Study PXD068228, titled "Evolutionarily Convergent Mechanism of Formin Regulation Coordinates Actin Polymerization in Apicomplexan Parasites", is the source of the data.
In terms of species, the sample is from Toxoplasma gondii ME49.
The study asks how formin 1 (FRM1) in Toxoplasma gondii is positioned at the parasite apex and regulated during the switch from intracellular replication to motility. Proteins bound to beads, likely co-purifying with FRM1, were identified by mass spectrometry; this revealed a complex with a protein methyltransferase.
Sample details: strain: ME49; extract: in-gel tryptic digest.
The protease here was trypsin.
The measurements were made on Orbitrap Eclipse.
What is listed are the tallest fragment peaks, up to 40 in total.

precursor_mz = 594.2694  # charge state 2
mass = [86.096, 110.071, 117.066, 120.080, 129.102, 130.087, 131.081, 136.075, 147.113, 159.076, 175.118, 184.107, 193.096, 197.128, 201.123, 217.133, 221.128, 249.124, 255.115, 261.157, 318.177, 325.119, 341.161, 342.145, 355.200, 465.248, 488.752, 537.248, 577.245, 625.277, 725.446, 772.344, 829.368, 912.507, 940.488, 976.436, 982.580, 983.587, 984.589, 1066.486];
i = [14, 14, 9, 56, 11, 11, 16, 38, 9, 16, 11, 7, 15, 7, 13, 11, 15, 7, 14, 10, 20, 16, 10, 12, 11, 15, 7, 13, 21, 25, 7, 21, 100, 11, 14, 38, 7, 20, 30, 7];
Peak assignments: 829.37 is y8 | 120.08 is imm F | 976.44 is y9 | 625.28 is y6 | 772.34 is y7 | 318.18 is y4 | 465.25 is y5 | 537.25 is y10²⁺ | 342.15 is b3-NH3 | 130.09 is y1-NH3 | 129.10 is y1-H2O | 341.16 is b3-H2O | 261.16 is y3 | 147.11 is y1 | 184.11 is a2
Sequence: NPFGFC[+57.0215]FGGGK (0.99)
Modifications: carbamidomethylation on C6; Molecular formula: C55H74N14O14S; Calculated mass: 1186.5230 Da; Mass error: +1.1 ppm; Cleavages seen: 9 of 10; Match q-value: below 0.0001; Neutral mass: 1186.524 Da; Order not shown by the fragments: none